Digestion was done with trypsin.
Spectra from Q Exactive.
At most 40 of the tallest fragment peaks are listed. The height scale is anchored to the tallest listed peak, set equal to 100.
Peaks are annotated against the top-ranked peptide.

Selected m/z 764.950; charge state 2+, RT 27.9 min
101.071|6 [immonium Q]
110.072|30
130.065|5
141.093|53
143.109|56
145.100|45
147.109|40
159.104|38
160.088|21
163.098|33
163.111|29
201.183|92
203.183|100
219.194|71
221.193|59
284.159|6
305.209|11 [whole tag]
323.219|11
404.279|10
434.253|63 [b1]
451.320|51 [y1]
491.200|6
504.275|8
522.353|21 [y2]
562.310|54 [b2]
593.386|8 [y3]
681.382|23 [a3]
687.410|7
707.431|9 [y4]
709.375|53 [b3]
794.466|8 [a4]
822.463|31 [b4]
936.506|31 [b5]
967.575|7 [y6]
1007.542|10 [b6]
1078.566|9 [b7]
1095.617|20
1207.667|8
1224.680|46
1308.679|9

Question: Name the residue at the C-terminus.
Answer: That is lysine (K).

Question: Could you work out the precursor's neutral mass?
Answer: 1527.885 Da, the result of (m/z minus 1.00728) times 2.

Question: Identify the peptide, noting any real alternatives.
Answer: (itraq8)-EQFINAAK(itraq8)
Estimated confidence: 0.99

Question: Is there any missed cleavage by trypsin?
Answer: Zero.

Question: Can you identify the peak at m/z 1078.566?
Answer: Ion b7 is the peak at m/z 1078.566: the first 7 residues (EQFINAA), charge 1+.